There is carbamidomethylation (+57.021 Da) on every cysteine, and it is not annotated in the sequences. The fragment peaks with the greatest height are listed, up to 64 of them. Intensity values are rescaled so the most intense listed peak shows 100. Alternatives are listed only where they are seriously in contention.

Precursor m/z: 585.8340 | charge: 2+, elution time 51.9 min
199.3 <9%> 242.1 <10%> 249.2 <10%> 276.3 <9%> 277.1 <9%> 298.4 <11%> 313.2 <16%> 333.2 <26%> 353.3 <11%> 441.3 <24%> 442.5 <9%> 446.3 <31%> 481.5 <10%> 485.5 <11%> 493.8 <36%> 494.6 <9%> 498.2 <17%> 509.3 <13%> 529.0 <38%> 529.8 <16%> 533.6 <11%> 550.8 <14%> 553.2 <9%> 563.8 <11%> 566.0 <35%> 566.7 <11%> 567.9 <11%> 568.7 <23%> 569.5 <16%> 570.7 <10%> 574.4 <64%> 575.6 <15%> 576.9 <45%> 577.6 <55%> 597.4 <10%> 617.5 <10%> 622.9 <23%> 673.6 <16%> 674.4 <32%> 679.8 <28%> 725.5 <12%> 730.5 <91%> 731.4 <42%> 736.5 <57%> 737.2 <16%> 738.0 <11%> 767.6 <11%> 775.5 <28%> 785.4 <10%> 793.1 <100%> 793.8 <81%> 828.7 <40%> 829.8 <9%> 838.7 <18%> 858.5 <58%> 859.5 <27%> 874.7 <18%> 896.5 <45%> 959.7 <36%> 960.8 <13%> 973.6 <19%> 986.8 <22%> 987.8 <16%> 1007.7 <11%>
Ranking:
1. ALGAQGVQLGTR [99%]
Modifications: none
Molecular formula: C49H87N17O16
Precursor error: +1.5 ppm
Backbone bonds with an ion: 9 of 11
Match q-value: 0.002
Protein's organism: Thermaerobacillus caldiproteolyticus
Residues the ladder does not order: A1-L2, T11-R12
Peak assignments:
730.5 y7
574.4 y5
858.5 y8
576.9 prec-H2O 2+
731.4 y7 isotope
493.8 y10 2+
446.3 y4
859.5 y8 isotope
333.2 y3
441.3 b5
498.2 b6
313.2 b4
725.5 b8
597.4 b7
242.1 b3
276.3 y2

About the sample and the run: organism=Thermaerobacillus caldiproteolyticus. Conditions of this sample: strain: 1A02591; material: culture supernatant (secretome); medium: casein medium (0.3% casein, 0.2% yeast extract, artificial seawater, pH 7.5); time: 12 h growth at 55°C; extract: TCA/acetone precipitated proteins, trypsin digest; genome: JAEILW000000000. Proteins were subjected to digestion with trypsin. Mass spectrometer: LTQ Orbitrap Elite. Fragmentation method: CID. MS2 resolution: low (0.5 m/z tolerance).